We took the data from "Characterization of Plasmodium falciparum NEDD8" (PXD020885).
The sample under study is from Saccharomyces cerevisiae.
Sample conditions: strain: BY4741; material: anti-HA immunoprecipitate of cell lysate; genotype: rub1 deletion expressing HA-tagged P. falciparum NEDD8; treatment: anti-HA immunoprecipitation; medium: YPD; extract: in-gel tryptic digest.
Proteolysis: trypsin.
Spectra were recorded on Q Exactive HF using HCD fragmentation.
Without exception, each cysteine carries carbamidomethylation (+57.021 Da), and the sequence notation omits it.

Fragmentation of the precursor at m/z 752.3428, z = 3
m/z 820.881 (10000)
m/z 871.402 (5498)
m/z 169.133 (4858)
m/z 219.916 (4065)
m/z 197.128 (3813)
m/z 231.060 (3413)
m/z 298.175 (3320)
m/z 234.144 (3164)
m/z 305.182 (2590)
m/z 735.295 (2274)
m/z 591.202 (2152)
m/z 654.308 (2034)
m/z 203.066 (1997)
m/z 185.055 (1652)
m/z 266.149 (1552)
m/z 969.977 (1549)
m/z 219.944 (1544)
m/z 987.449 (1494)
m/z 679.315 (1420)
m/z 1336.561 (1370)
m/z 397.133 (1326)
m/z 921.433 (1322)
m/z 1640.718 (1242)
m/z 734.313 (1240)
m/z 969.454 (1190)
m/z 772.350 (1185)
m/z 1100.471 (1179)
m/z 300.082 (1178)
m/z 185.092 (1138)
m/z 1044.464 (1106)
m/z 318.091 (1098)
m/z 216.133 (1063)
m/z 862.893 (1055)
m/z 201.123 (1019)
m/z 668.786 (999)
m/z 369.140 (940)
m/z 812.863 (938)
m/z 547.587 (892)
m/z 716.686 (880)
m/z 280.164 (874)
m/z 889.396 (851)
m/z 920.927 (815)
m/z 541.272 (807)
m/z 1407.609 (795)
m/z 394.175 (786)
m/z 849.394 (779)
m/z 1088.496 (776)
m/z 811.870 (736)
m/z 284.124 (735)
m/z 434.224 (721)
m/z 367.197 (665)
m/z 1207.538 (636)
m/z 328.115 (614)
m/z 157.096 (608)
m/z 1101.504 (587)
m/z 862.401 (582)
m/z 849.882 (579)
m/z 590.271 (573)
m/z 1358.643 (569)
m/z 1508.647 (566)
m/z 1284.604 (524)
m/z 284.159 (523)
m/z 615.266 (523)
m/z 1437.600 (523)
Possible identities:
1. DDSPVTPGETRPAYDGYEASK 99%
PTMs: none
Theoretical neutral mass: 2254.0026 Da
Precursor mass error: +1.8 ppm
Bond coverage: 12 of 20
Observed mass: 2254.007 Da
Cleavage: one end was not made by the enzyme
Annotation: 157.096 [int(SP-CO)], 169.133 [int(PV-CO)], 185.092 [int(SP)], 197.128 [int(PV)], 201.123 [int(VT)], 203.066 [a2], 216.133 [y2-H2O], 231.060 [b2], 234.144 [y2], 266.149 [int(SPV-H2O)], 280.164 [int(PVT-H2O)], 284.124 [int(PGE)], 284.159 [int(SPV)], 298.175 [int(PVT)], 300.082 [b3-H2O], 305.182 [y3], 318.091 [b3], 397.133 [b4-H2O], 434.224 [y4], 541.272 [int(PGETR)], 615.266 [b6], 654.308 [y6], 679.315 [y12++], 772.350 [y14++], 811.870 [y15-H2O++], 820.881 [y15++], 862.401 [y16-H2O++], 862.893 [y16-NH3++], 871.402 [y16++], 920.927 [y17++], 921.433 [y17++ 13C], 969.454 [y18++], 1100.471 [y10], 1640.718 [b16-H2O]